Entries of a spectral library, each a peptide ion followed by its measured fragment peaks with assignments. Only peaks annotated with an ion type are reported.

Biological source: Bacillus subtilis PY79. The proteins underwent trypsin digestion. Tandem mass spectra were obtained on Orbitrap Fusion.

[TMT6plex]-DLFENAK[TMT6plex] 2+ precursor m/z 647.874
[120.08,0.031] imm(F)
[230.17,0.407] whole tag
[345.20,0.354] b1
[376.28,0.203] y1
[430.29,0.092] a2
[447.31,0.114] y2
[458.28,0.172] b2
[544.33,0.019] y3-NH3
[561.36,0.128] y3
[577.36,0.069] a3
[605.35,0.137] b3
[638.87,0.031] p-H2O^2+
[639.36,0.038] p-NH3^2+
[672.39,0.020] y4-H2O
[690.40,0.116] y4
[706.40,0.049] a4
[734.40,0.168] b4
[820.44,0.043] y5-NH3
[837.47,0.121] y5
[848.44,0.174] b5
[891.48,0.028] a6
[919.48,0.078] b6
[950.55,0.142] y6
[1294.74,1.000] p
Confidence: secure, 99%

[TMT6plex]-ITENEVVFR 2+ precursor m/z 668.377
[102.06,0.050] imm(E)
[120.08,0.117] imm(F)
[158.09,0.082] y1-NH3
[175.12,0.371] y1
[230.17,1.000] whole tag
[305.16,0.165] y2-NH3
[315.26,0.270] a1
[322.19,0.084] y2
[343.16,0.081] internal NEV
[343.26,0.228] b1
[345.14,0.038] internal TEN
[404.23,0.044] y3-NH3
[421.26,0.051] y3
[444.30,0.075] b2
[474.18,0.108] internal TENE
[520.33,0.215] y4
[545.35,0.038] a3
[573.35,0.196] b3
[649.37,0.056] y5
[687.39,0.313] b4
[746.39,0.055] y6-NH3
[763.41,0.200] y6
[788.44,0.218] a5
[816.43,0.914] b5
[887.51,0.092] a6
[892.46,0.088] y7
[915.50,0.418] b6
[993.50,0.443] y8
[1014.57,0.182] b7
Confidence: secure, 99%

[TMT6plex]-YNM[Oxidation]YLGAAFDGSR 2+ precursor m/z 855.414
[120.08,0.162] imm(F)
[136.08,0.187] imm(Y)
[158.09,0.115] y1-NH3
[175.12,0.279] y1
[230.17,0.979] whole tag
[245.13,0.045] y2-NH3
[301.16,0.071] y3-H2O
[302.15,0.084] y3-NH3
[319.17,1.000] y3
[365.24,0.239] a1
[393.23,0.210] b1
[417.17,0.064] y4-NH3
[434.20,0.093] y4
[479.28,0.153] a2
[507.28,0.252] b2
[564.24,0.052] y5-NH3
[590.32,0.213] b3-CH4SO
[654.31,0.046] b3
[753.38,0.249] b4-CH4SO
[780.37,0.152] y8
[823.42,0.304] p-CH4SO^2+
[866.46,0.149] b5-CH4SO
[893.45,0.065] y9
[923.49,0.225] b6-CH4SO
[994.52,0.142] b7-CH4SO
[1056.51,0.095] y10
[1065.56,0.105] b8-CH4SO
[1139.55,0.078] y11-CH4SO
[1253.59,0.167] y12-CH4SO
[1327.66,0.081] b10-CH4SO
Confidence: secure, 99%